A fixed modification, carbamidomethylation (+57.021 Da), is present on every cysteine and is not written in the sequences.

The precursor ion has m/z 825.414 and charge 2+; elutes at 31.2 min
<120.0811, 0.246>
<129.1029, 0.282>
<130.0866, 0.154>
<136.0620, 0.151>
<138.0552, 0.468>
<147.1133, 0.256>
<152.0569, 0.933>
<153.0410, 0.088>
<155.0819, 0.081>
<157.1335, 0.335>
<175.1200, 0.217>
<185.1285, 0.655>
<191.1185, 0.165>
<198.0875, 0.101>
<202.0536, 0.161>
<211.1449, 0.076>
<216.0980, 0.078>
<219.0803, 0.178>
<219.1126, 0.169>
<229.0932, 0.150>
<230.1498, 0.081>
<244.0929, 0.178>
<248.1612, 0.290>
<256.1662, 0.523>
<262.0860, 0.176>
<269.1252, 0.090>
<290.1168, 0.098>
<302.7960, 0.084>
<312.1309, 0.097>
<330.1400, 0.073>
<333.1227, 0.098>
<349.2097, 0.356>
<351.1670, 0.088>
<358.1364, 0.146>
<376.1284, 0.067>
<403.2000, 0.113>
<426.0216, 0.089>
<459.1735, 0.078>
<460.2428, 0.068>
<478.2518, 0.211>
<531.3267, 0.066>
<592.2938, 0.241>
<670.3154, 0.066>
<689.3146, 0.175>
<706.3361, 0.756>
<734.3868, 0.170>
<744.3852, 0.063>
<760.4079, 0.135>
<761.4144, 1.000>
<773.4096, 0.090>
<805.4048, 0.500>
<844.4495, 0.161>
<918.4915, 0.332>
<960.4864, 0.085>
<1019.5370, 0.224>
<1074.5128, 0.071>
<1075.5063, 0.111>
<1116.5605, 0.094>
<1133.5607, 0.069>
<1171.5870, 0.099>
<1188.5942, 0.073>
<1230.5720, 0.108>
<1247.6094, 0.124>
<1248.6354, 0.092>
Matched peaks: 147.1133 y(1), 248.1612 y(2), 349.2097 y(3), 478.2518 y(4), 592.2938 y(5), 706.3361 y(6), 805.4048 y(7), 918.4915 y(8), 1019.5370 y(9), 1247.6094 y(11), 185.1285 b(2), 256.1662 b(3), 403.2000 b(4), 129.1029 y(1)-H2O, 130.0866 y(1)-NH3, 230.1498 y(2)-H2O, 460.2428 y(4)-H2O, 689.3146 y(6)-NH3, 1116.5605 y(10)-NH3, 157.1335 a(2), 198.0875 int(NT-H2O), 216.0980 int(NT), 219.0803 int(AM[+15.9949]), 229.0932 int(NN), 244.0929 int(NE), 262.0860 int(M[+15.9949]N), 290.1168 int(AAM[+15.9949]), 312.1309 int(NNT-H2O), 330.1400 int(NNT), 333.1227 int(AM[+15.9949]N), 358.1364 int(NNE), 376.1284 int(M[+15.9949]NN)
Likeliest peptide: LAAM[+15.9949]NNTLVNNETTK, 99%
PTMs: oxidation on M4
Calculated mass: 1648.8090 Da
Explained intensity: 56%
Species: Proteus mirabilis
Observed mass: 1648.813 Da
Stretches of unproven order: L1-A2

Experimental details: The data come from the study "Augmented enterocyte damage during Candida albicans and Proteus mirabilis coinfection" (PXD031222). Species listed for the study: Candida albicans and Proteus mirabilis HI4320. Experimental condition: strain: HI4320; medium: KBM cell culture medium; treatment: none (unconditioned medium); time: 5 h. Proteolytic enzyme: trypsin. Which instrument? Q Exactive HF.